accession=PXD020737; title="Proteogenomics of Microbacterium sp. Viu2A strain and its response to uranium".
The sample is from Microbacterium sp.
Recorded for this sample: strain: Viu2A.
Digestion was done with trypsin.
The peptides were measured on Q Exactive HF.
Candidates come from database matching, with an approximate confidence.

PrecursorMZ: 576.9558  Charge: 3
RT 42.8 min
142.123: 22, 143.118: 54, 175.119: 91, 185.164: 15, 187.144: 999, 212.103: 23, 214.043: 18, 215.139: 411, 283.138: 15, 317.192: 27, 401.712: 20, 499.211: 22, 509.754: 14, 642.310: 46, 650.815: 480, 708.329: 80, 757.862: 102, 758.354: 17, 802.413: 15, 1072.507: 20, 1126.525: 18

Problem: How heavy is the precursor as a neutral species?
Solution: The value is 1727.846 Da, the product of (m/z − 1.00728) and 3.

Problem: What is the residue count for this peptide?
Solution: 16 amino acid residues.

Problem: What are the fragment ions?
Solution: 175.12: y1; 187.14: a2; 212.10: internal PN; 215.14: b2; 283.14: internal PNA; 317.19: y3; 401.71: y7^2+; 499.21: internal PNATD; 509.75: y9^2+; 642.31: b12^2+; 650.82: y12^2+; 708.33: y13^2+; 757.86: y14^2+; 802.41: y7; 1072.51: y10-NH3

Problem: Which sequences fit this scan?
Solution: TLVDPNATDEAREAAR (confidence 0.99)